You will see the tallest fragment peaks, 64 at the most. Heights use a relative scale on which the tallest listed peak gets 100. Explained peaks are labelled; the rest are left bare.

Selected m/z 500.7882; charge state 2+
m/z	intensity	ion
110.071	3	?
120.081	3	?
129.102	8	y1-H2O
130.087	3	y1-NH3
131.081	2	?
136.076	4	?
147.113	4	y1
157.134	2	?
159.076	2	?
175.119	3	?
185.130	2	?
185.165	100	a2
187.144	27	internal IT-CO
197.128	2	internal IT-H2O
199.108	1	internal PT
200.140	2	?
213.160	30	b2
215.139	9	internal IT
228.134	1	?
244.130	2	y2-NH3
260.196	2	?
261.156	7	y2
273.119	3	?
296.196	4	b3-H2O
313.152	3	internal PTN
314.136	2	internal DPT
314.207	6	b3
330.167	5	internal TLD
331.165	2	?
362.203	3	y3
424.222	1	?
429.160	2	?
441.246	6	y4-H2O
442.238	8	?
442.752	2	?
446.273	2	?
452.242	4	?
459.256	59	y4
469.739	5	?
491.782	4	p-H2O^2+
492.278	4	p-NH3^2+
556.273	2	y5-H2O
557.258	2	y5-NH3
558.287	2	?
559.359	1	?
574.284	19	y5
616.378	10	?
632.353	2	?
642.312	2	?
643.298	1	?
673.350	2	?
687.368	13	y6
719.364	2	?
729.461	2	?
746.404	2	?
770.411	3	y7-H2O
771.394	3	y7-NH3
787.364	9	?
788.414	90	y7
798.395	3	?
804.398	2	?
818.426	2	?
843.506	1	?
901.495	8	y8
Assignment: VITLDPTNK [0.99]
PTMs: none; Molecular formula: C44H77N11O15; Calculated monoisotopic mass: 999.5601 Da; Precursor mass error: +1.8 ppm; Precursor neutral mass: 999.562 Da; Order not shown by the fragments: none

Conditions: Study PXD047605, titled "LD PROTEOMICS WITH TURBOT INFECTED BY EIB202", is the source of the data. Source species: Scophthalmus maximus. enzyme=trypsin. Acquired on Q Exactive HF with HCD.